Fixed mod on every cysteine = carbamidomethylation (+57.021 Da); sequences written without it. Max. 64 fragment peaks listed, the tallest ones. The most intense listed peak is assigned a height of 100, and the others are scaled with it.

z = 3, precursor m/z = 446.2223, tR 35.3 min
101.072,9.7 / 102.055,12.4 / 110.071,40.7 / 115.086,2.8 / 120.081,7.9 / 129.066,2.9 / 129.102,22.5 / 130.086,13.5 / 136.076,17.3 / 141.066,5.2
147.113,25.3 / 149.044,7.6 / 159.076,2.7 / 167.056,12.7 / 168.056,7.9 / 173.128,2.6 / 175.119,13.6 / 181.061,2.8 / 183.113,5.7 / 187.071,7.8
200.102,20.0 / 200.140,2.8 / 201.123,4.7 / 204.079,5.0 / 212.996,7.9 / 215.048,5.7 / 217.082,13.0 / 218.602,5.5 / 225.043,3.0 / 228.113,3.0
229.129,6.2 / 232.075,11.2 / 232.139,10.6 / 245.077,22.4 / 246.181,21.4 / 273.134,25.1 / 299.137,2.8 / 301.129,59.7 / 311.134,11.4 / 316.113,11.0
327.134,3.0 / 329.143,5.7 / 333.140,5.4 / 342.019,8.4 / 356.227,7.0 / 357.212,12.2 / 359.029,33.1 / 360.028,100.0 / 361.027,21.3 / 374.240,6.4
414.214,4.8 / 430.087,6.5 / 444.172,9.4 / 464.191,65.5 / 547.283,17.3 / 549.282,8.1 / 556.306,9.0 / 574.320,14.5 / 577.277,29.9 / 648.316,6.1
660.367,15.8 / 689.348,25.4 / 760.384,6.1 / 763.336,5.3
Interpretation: HYYLADEAQVK
Certainty: 99%
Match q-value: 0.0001; Protein match: Phosphoglycerate mutase (DPMN_164016, A0A9D4ESX3); Residues: 228-238; Order not shown by the fragments: H1-Y2, E7-A8
Peak identities:
101.072,9.7 = Imm-Q / 102.055,12.4 = Imm-E / 110.071,40.7 = Imm-H / 115.086,2.8 = unknown / 120.081,7.9 = unknown / 129.066,2.9 = unknown / 129.102,22.5 = y1-H2O / 130.086,13.5 = y1-NH3 / 136.076,17.3 = Imm-Y / 141.066,5.2 = unknown
147.113,25.3 = y1 / 149.044,7.6 = unknown / 159.076,2.7 = AD-CO internal / 167.056,12.7 = unknown / 168.056,7.9 = unknown / 173.128,2.6 = unknown / 175.119,13.6 = unknown / 181.061,2.8 = unknown / 183.113,5.7 = unknown / 187.071,7.8 = AD internal
200.102,20.0 = AQ internal / 200.140,2.8 = unknown / 201.123,4.7 = unknown / 204.079,5.0 = unknown / 212.996,7.9 = unknown / 215.048,5.7 = unknown / 217.082,13.0 = DE-CO internal / 218.602,5.5 = unknown / 225.043,3.0 = unknown / 228.113,3.0 = unknown
229.129,6.2 = unknown / 232.075,11.2 = unknown / 232.139,10.6 = unknown / 245.077,22.4 = DE internal / 246.181,21.4 = y2 / 273.134,25.1 = a2 / 299.137,2.8 = YY-CO internal / 301.129,59.7 = b2 / 311.134,11.4 = EAQ-H2O internal / 316.113,11.0 = ADE internal
327.134,3.0 = YY internal / 329.143,5.7 = EAQ internal / 333.140,5.4 = unknown / 342.019,8.4 = unknown / 356.227,7.0 = y3-H2O / 357.212,12.2 = y3-NH3 / 359.029,33.1 = unknown / 360.028,100.0 = unknown / 361.027,21.3 = unknown / 374.240,6.4 = y3
414.214,4.8 = unknown / 430.087,6.5 = unknown / 444.172,9.4 = DEAQ internal / 464.191,65.5 = b3 / 547.283,17.3 = unknown / 549.282,8.1 = a4 / 556.306,9.0 = y5-H2O / 574.320,14.5 = y5 / 577.277,29.9 = b4 / 648.316,6.1 = b5
660.367,15.8 = unknown / 689.348,25.4 = y6 / 760.384,6.1 = y7 / 763.336,5.3 = b6

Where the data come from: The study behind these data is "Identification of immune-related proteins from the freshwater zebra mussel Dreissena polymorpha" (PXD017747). Derived from Dreissena polymorpha. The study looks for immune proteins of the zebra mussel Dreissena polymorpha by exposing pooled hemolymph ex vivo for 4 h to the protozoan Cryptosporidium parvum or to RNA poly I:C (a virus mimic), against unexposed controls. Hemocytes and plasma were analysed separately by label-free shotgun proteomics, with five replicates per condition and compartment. Digestion protease: trypsin. The data come from Q Exactive HF.